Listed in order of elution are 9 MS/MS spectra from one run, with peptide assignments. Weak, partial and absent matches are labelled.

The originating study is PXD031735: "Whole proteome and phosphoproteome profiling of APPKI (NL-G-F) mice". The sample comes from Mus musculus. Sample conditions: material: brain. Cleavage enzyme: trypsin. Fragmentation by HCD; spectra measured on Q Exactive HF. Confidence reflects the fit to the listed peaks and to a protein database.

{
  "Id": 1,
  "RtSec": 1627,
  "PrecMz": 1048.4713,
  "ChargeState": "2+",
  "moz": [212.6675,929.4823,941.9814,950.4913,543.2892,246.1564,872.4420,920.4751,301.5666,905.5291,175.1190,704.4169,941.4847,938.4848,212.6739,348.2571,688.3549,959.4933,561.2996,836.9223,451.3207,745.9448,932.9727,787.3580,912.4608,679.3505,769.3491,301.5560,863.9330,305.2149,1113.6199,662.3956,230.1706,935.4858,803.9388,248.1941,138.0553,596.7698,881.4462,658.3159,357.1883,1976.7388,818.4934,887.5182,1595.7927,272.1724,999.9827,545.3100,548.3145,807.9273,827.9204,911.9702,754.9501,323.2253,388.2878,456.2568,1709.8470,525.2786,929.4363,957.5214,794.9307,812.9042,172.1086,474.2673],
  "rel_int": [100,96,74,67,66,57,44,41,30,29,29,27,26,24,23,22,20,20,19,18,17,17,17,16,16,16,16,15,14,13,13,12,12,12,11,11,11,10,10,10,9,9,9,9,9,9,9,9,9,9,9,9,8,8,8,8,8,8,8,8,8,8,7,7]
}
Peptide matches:
* (tmtpro)-GWRPS(ph)SREDS(ph)VEAR, probability 50%
* (tmtpro)-GWRPSS(ph)REDS(ph)VEAR, probability 45%
Too few site-determining ions to place the modification firmly.
Peak assignments under the best match: 175.12 = y1 | 246.16 = y2 | 305.21 = tag ion | 357.19 = y3-H2O | 456.26 = y4-H2O | 474.27 = y4 | 543.29 = y5-H3PO4 | 548.31 = b2 | 658.32 = y6-H3PO4 | 679.35 = b9-H3PO4++ | 704.42 = b3 | 787.36 = y7-H3PO4 | 957.52 = b6-H3PO4 | 1113.62 = b7-H3PO4

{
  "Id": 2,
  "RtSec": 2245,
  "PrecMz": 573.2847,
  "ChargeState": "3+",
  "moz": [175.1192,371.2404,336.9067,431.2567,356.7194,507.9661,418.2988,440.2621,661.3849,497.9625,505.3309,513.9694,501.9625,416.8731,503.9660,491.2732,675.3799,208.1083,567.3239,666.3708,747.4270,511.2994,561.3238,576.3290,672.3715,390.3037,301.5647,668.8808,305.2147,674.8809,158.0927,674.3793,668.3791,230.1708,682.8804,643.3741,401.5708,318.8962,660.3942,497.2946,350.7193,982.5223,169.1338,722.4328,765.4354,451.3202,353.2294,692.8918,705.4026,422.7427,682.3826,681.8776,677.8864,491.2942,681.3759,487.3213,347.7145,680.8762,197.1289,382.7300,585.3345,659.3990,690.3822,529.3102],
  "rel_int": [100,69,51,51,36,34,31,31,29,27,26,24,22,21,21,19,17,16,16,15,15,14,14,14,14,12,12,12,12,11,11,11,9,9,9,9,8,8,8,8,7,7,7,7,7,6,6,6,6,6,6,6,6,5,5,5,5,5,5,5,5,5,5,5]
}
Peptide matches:
* (tmtpro)-LSSS(ph)PPRAS(ph)PVR, probability 85%
* (tmtpro)-LSS(ph)SPPRAS(ph)PVR, probability 10%
Too few site-determining ions to place the modification firmly.
Peak assignments under the best match: 158.09 = y1-NH3 | 175.12 = y1 | 305.21 = tag ion | 353.23 = y3-H2O | 371.24 = y3 | 382.73 = y7-H3PO4++ | 390.30 = a1 | 418.30 = b1 | 431.26 = y8-H3PO4++ | 440.26 = y4-H3PO4 | 487.32 = b2-H2O | 505.33 = b2 | 511.30 = y5-H3PO4 | 661.38 = b4-H3PO4

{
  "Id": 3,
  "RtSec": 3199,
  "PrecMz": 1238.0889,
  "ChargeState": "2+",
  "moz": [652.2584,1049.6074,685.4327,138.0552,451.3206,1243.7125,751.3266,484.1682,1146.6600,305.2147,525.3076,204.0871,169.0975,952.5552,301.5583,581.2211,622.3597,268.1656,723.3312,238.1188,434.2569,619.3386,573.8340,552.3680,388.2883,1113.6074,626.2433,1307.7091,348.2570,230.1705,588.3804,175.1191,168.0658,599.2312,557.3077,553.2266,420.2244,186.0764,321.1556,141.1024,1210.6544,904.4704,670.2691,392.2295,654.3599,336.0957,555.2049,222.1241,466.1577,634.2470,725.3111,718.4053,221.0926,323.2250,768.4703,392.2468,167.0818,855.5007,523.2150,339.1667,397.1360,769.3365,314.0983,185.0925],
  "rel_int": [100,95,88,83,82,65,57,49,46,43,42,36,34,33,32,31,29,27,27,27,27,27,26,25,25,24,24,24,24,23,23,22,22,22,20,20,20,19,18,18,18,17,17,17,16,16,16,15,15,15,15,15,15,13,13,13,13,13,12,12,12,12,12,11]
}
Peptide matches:
* (ac)-S(ph)SDTSPAVVTTPPPPSM(ox)PHK(tmtpro), probability 60%
* (ac)-SSDTS(ph)PAVVTTPPPPSM(ox)PHK(tmtpro), probability 15%
* (ac)-SS(ph)DTSPAVVTTPPPPSM(ox)PHK(tmtpro), probability 10%
Too few site-determining ions to place the modification firmly.
Peak assignments under the best match: 305.21 = tag ion | 314.10 = b3-H3PO4 | 451.32 = y1 | 588.38 = y2 | 599.23 = b6-H3PO4 | 670.27 = b7-H3PO4 | 685.43 = y3 | 768.47 = y4-CH4SO | 769.34 = b8-H3PO4 | 855.50 = y5-CH4SO | 952.56 = y6-CH4SO | 1049.61 = y7-CH4SO | 1113.61 = y7 | 1146.66 = y8-CH4SO | 1210.65 = y8 | 1243.71 = y9-CH4SO | 1307.71 = y9

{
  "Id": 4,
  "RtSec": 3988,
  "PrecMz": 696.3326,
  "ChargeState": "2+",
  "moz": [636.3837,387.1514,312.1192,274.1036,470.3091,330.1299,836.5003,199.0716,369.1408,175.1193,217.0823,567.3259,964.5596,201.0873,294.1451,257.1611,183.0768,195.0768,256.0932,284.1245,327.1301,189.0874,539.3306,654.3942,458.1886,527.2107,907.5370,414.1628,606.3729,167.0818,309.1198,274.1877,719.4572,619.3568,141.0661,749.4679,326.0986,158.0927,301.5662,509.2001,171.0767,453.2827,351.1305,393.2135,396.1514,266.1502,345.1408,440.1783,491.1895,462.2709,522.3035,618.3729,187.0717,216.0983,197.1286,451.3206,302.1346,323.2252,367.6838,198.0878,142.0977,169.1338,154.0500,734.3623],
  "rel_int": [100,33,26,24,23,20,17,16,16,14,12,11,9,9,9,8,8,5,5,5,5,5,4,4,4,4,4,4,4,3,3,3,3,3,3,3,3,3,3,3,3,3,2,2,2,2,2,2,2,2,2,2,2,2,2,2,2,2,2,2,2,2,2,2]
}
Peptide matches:
* (ac)-ASEGASIPS(ph)PVVR, probability 99%
Peak assignments: 158.09 = y1-NH3 | 169.13 = int PV-CO | 175.12 = y1 | 183.08 = b2-H2O | 187.07 = int EG | 189.09 = int SE-CO | 197.13 = int PV | 198.09 = int GAS-H2O | 199.07 = int SE-H2O | 201.09 = b2 | 216.10 = int GAS | 217.08 = int SE | 256.09 = int SEG-H2O | 257.16 = y2-NH3 | 274.10 = int SEG | 274.19 = y2 | 302.13 = a3 | 312.12 = b3-H2O | 330.13 = b3 | 345.14 = int SEGA | 367.68 = y6++ | 369.14 = b4-H2O | 387.15 = b4 | 440.18 = b5-H2O | 453.28 = y4-NH3 | 458.19 = b5 | 470.31 = y4 | 527.21 = b6-H2O | 539.33 = y5-H3PO4 | 636.38 = y6-H3PO4 | 734.36 = y6 | 749.47 = y7-H3PO4 | 836.50 = y8-H3PO4 | 907.54 = y9-H3PO4 | 964.56 = y10-H3PO4

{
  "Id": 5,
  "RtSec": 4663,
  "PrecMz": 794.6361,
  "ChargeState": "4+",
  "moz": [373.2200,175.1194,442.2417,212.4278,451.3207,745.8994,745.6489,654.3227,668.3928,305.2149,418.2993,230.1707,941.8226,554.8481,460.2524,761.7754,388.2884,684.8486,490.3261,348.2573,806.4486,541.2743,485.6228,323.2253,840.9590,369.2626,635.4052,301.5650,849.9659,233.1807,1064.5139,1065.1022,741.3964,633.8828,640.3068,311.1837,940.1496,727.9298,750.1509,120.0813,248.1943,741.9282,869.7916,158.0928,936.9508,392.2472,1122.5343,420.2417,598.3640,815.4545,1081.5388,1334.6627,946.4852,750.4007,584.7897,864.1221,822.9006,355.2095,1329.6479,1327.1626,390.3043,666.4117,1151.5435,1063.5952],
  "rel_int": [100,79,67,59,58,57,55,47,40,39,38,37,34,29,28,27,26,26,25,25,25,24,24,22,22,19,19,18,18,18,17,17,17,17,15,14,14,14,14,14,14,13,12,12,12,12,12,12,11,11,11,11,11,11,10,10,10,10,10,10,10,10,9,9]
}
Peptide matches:
* (tmtpro)-K(tmtpro)LEESAS(ph)FESLSPSSRPDS(ph)PTR, probability 95%
Peak assignments: 120.08 = imm F | 158.09 = y1-NH3 | 175.12 = y1 | 305.21 = tag ion | 355.21 = y3-H2O | 369.26 = b1++ | 373.22 = y3 | 442.24 = y4-H3PO4 | 490.33 = b3++ | 541.27 = y10-H3PO4++ | 554.85 = b4++ | 584.79 = y11-H3PO4++ | 598.36 = b5++ | 633.88 = b6++ | 640.31 = int PSSRPD | 654.32 = y6-H3PO4 | 668.39 = b7-H3PO4++ | 684.85 = y13-H3PO4++ | 741.93 = b8-H3PO4++ | 806.45 = b9-H3PO4++ | 822.90 = y15-H3PO4++ | 849.97 = b10-H3PO4++ | 946.49 = b11-H2O++ | 1081.54 = y10-H3PO4

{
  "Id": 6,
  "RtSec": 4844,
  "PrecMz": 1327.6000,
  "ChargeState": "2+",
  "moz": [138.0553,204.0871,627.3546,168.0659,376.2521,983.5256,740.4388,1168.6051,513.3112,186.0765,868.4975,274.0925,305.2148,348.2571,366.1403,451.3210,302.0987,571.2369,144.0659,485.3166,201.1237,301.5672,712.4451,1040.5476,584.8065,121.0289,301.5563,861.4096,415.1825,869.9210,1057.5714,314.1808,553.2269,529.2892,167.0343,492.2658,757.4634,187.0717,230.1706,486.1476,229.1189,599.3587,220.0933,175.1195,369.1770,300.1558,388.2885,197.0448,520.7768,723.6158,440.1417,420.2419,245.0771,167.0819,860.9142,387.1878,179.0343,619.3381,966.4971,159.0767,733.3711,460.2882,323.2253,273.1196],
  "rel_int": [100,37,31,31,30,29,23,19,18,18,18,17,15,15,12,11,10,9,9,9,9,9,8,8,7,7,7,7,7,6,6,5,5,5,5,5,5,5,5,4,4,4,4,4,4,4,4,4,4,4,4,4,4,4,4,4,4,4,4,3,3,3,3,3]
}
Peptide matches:
* (tmtpro)-AHNLQDGQLS(ph)DTGDLGEDIASN, probability 85%
* (tmtpro)-AHNLQDGQLSDT(ph)GDLGEDIASN, probability 15%
Too few site-determining ions to place the modification firmly.
Peak assignments under the best match: 220.09 = y2 | 273.12 = y3-H2O | 300.16 = int LGE | 302.10 = int GED | 305.21 = tag ion | 348.26 = a1 | 376.25 = b1 | 387.19 = y4-NH3 | 415.18 = int DLGE | 485.32 = a2 | 513.31 = b2 | 599.36 = a3 | 627.35 = b3 | 712.45 = a4 | 733.37 = b11-H3PO4++ | 740.44 = b4 | 868.50 = b5 | 869.92 = b14-H3PO4++ | 966.50 = b6-NH3 | 983.53 = b6 | 1040.55 = b7 | 1168.61 = b8

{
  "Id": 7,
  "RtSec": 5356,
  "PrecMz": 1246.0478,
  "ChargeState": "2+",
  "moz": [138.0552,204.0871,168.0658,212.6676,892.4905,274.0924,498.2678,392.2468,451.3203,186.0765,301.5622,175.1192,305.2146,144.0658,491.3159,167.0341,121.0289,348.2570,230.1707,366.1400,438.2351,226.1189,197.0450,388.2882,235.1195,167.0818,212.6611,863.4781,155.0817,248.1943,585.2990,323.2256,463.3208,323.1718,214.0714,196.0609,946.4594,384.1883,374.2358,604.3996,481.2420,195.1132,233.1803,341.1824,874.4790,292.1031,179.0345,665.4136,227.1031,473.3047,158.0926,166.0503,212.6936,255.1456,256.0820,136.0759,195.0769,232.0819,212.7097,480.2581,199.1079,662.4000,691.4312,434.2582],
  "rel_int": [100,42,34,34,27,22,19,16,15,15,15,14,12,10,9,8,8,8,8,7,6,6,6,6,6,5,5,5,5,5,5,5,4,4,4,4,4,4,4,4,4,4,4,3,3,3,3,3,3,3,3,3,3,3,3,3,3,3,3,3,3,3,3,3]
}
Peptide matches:
* (tmtpro)-SVLSGDDS(ph)TGS(ph)EPPLSPPER, probability 45%
* (tmtpro)-SVLSGDDS(ph)T(ph)GSEPPLSPPER, probability 25%
* (tmtpro)-SVLSGDDST(ph)GS(ph)EPPLSPPER, probability 15%
Too few site-determining ions to place the modification firmly.
Peak assignments under the best match: 158.09 = y1-NH3 | 175.12 = y1 | 305.21 = tag ion | 384.19 = y3-NH3 | 392.25 = b1 | 463.32 = a2 | 473.30 = b2-H2O | 480.26 = y4-H2O | 481.24 = y4-NH3 | 491.32 = b2 | 498.27 = y4 | 585.30 = y5 | 604.40 = b3 | 691.43 = b4 | 863.48 = b6 | 874.48 = y8-H2O | 892.49 = y8

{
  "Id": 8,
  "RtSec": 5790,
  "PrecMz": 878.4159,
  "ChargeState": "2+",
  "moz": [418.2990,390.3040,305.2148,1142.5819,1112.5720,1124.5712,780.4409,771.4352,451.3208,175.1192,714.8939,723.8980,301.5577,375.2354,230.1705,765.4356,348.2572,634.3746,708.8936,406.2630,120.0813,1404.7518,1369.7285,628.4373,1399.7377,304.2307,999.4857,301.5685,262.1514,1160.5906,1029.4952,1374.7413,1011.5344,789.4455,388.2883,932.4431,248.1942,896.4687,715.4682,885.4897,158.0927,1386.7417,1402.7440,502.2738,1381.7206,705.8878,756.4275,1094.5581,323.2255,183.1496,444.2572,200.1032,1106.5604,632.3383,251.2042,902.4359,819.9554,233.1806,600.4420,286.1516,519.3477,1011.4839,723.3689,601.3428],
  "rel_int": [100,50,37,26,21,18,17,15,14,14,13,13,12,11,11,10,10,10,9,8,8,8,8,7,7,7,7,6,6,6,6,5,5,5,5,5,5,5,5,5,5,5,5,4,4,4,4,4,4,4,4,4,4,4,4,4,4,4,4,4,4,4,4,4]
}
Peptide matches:
* (tmtpro)-LPISS(ph)GSTSS(ph)SRI, probability 45%
* (tmtpro)-LPISSGS(ph)TSS(ph)SRI, probability 25%
* (tmtpro)-LPISS(ph)GSTS(ph)SSRI, probability 5%
Too few site-determining ions to place the modification firmly.
Peak assignments under the best match: 305.21 = tag ion | 375.24 = y3 | 390.30 = a1 | 418.30 = b1 | 444.26 = y4-H3PO4 | 600.44 = a3 | 628.44 = b3 | 632.34 = y6-H3PO4 | 715.47 = b4

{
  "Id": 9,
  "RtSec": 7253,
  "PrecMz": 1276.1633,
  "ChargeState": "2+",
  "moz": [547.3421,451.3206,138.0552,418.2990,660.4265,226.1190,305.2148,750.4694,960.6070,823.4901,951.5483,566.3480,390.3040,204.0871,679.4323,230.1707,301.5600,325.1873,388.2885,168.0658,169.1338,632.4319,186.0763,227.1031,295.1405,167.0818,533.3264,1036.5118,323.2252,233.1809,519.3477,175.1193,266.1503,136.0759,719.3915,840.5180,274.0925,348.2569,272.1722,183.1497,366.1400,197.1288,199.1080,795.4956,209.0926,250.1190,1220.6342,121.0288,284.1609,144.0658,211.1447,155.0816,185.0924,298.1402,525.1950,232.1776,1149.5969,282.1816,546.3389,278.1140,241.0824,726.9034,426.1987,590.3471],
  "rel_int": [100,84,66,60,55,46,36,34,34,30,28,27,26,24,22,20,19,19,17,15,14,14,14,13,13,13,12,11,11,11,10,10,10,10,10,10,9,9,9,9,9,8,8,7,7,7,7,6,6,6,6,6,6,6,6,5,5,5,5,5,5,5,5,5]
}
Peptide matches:
* (tmtpro)-LEIYQS(ph)SQEEPIALDK(tmtpro), probability 65%
* (tmtpro)-LEIYQSS(ph)QEEPIALDK(tmtpro), probability 30%
Too few site-determining ions to place the modification firmly.
Peak assignments under the best match: 136.08 = imm Y | 183.15 = int PI-CO | 199.11 = int EP-CO | 209.09 = int EP-H2O | 211.14 = int PI | 227.10 = int EP | 282.18 = int PIA | 305.21 = tag ion | 390.30 = a1 | 418.30 = b1 | 451.32 = y1 | 519.35 = a2 | 547.34 = b2 | 566.35 = y2 | 632.43 = a3 | 660.43 = b3 | 679.43 = y3 | 750.47 = y4 | 795.50 = a4 | 823.49 = b4 | 951.55 = b5 | 960.61 = y6